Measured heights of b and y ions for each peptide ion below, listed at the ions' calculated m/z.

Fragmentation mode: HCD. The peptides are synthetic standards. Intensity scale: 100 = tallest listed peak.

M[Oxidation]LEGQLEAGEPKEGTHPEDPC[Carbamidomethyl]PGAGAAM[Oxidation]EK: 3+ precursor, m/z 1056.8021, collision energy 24
147.113 4 y1
261.127 31 b2
276.155 5 y2
390.169 28 b3
423.191 4 y3
447.191 5 b4
494.228 8 y4
552.744 5 y11^2
565.265 4 y5
575.249 22 b5
622.286 7 y6
650.316 5 b12^2
688.333 20 b6
723.305 27 y14^2
791.835 6 y15^2
817.376 17 b7
842.359 5 y16^2
847.398 23 y9
862.401 28 b16^2
870.869 13 y17^2
888.413 13 b8
935.391 5 y18^2
945.435 3 b9
975.449 11 b18^2
999.438 4 y19^2
1032.963 100 b19^2
1047.965 43 y20^2
1074.477 22 b10
1104.481 88 y11
1112.486 5 y21^2
1140.997 20 y22^2
1161.504 10 b21^2
1176.515 26 y23^2
1219.508 7 y12
1241.036 23 y24^2
1297.578 15 y25^2
1390.119 12 y27^2
1428.667 6 b13
1445.604 18 y14
1454.640 4 y28^2

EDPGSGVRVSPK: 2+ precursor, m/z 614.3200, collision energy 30
147.113 1 y1
244.166 5 y2
245.077 2 b2
331.198 1 y3
399.151 1 b4
415.248 1 y8^2
430.266 1 y4
443.759 1 y9^2
486.183 1 b5
492.285 100 y10^2
549.799 3 y11^2
586.367 1 y5
685.436 1 y6
742.457 2 y7
798.374 1 b8
829.489 2 y8
886.510 3 y9
897.442 1 b9
983.563 5 y10
984.474 2 b10

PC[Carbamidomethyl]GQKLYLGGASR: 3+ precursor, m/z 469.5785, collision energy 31
175.119 8 y1
258.091 13 b2
262.151 1 y2
280.661 3 y6^2
286.136 2 b5^2
315.112 3 b3
333.188 3 y3
342.679 14 b6^2
362.193 2 y7^2
390.210 11 y4
424.210 11 b7^2
443.171 10 b4
447.231 100 y5
480.752 3 b8^2
482.782 4 y9^2
560.315 52 y6
571.266 14 b5
575.322 11 y11^2
655.338 35 y12^2
684.350 7 b6
723.378 38 y7
836.462 10 y8
847.413 3 b7
964.557 3 y9

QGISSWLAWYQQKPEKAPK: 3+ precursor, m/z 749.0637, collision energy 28
147.113 18 y1
186.087 18 b2
244.166 39 y2
299.171 34 b3
443.298 9 y4
608.838 28 y10^2
669.393 37 y6
701.878 51 y11^2
737.396 100 y12^2
793.938 87 y13^2
886.978 67 y14^2
925.547 9 y8
930.494 58 y15^2
965.994 7 b16^2
974.010 97 y16^2
1029.515 8 b9
1030.552 12 y17^2
1059.062 21 y18^2
1216.668 17 y10
1402.748 8 y11

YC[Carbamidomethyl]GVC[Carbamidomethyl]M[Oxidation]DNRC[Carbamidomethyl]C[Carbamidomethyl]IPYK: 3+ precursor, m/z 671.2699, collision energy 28
147.113 5 y1
310.176 2 y2
324.101 17 b2
381.123 5 b3
407.229 20 y3
480.191 2 b4
555.763 8 y8^2
613.276 2 y9^2
686.794 4 y10^2
766.809 19 y11^2
816.344 8 y12^2
840.374 1 y6
844.854 100 y13^2
902.284 1 b7
924.870 25 y14^2

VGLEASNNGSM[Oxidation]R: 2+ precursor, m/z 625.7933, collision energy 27
157.097 8 b2
175.119 7 y1
270.181 29 b3
322.154 4 y2
347.650 1 y6^2
391.167 2 y7^2
399.224 26 b4
409.186 5 y3
426.685 4 y8^2
466.208 21 y4
470.261 13 b5
491.206 12 y9^2
547.748 23 y10^2
557.293 3 b6
576.259 13 y11^2
580.251 20 y5
671.336 2 b7
694.294 31 y6
781.326 90 y7
785.379 2 b8
842.400 1 b9
852.363 100 y8
981.405 57 y9
1076.468 1 b11
1094.490 5 y10
1151.511 13 y11

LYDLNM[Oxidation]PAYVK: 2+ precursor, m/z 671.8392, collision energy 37
147.113 33 y1
246.181 26 y2
277.155 29 b2
362.689 1 y6^2
392.182 55 b3
409.245 31 y3
419.710 1 y7^2
480.282 8 y4
505.266 1 b4
577.334 100 y5
619.309 1 b5
724.370 11 y6
766.344 1 b6
838.413 13 y7
951.497 6 y8
1066.524 12 y9
1229.587 2 y10